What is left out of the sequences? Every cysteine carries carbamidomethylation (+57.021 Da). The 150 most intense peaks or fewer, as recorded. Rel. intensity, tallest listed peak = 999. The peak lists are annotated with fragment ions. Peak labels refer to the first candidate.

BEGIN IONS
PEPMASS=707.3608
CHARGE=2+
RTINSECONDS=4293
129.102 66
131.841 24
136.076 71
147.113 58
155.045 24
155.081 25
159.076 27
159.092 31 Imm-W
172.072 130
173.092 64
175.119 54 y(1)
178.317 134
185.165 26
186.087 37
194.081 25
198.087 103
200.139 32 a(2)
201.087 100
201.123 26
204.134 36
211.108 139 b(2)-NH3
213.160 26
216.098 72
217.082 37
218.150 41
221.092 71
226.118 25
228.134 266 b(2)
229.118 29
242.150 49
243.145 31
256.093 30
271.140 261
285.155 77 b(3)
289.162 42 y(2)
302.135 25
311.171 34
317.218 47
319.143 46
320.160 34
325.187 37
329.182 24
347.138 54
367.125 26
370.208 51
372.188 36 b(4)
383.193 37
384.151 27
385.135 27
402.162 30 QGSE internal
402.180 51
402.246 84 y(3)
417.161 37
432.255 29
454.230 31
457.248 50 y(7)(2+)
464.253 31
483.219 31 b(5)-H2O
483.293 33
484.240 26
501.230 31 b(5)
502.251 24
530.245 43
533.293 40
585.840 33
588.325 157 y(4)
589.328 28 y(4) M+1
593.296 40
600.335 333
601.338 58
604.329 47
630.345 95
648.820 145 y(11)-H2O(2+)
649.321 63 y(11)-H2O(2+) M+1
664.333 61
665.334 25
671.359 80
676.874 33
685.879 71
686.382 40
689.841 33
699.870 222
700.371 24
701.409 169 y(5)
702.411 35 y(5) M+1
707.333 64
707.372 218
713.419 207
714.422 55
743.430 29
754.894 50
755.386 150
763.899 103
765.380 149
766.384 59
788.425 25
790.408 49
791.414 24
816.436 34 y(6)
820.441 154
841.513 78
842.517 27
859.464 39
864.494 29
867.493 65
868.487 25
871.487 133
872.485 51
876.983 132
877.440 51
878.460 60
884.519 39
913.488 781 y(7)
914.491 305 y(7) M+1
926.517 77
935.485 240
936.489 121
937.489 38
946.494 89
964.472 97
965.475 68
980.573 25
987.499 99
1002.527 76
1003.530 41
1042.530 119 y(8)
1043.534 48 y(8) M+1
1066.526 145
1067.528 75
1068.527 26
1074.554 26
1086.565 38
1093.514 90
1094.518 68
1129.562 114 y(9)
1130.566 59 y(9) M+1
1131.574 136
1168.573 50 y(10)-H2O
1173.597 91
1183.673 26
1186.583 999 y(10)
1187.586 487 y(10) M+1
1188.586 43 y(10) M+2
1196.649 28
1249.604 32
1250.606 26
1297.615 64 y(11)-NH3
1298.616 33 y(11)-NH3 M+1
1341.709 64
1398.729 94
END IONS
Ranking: {"VQGSEPDIWLNR": 0.99}
PTMs: none | Calculated mass: 1412.7048 Da | Mass error: +1.6 ppm | Matched intensity: 38% | Order taken from the database: V1-Q2

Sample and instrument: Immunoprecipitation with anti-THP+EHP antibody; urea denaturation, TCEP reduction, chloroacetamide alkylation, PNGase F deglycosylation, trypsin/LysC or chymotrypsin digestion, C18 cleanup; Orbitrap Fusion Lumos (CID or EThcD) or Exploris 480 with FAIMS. Conditions of this sample: organism: Homo sapiens; method: Orbitrap Fusion Lumos, trypsin digest, EThcD. The digest was prepared with trypsin. Which fragmentation method? HCD.